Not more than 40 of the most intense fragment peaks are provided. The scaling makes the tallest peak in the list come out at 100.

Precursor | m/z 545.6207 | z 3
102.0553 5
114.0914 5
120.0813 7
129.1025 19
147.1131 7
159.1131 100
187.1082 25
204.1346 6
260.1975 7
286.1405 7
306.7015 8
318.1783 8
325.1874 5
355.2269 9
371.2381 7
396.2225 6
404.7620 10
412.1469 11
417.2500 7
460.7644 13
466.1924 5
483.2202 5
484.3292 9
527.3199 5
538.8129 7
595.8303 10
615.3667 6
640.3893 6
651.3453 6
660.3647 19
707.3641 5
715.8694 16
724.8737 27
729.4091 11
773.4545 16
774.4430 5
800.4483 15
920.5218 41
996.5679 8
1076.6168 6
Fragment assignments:
102.0553 → imm(E)
120.0813 → imm(F)
129.1025 → y1-18
147.1131 → y1
159.1131 → a2
187.1082 → b2
204.1346 → y2
318.1783 → y3
417.2500 → y4
460.7644 → y8^2+
538.8129 → y10^2+
595.8303 → y11^2+
651.3453 → y12-18^2+
660.3647 → y6
715.8694 → y13-18^2+
724.8737 → y13^2+
773.4545 → y7
920.5218 → y8
1076.6168 → y10
Peptide call: SVEENGVFLDKVNGK, 99%
PTMs: none | Formula: C71H115N19O25 | Precursor mass error: +5.6 ppm | Intensity explained: 69% | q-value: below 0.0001 | From protein: 2-amino-5-formylamino-6-ribosylaminopyrimidin-4(3H)-one 5'-monophosphate deformylase (arfB, Q6LWK4) | Protein positions: 189-203 | Protein's organism: Methanococcus maripaludis | Stretches of unproven order: S1-V2, G6-V7, D10-K11
Probable second peptide in the scan: RKQNLPVANMIVPR, charge 3, m/z 545.99; its peaks: y3 371.2381, y5 615.3667, b5 640.3893, y6 729.4091, y7 800.4483, y9 996.5679

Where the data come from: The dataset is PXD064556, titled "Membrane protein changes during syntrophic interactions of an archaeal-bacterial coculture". Species in the dataset: Nitratidesulfovibrio vulgaris str. Hildenborough and Methanococcus maripaludis S2. The study examines how membrane proteins change when the methanogenic archaeon Methanococcus maripaludis grows in syntrophic coculture with the bacterium Desulfovibrio vulgaris. Monocultures of each partner and cocultures were grown anaerobically in CCMA medium to stationary phase, in 5 biological replicates each, and analysed by label-free proteomics. Sample details: treatment: monoculture; material: whole cells; medium: CCMA medium, anaerobic, 37 °C; time: stationary phase. The peptides come from proteins digested with trypsin. The instrument was Orbitrap Exploris 480, and the fragmentation method was HCD.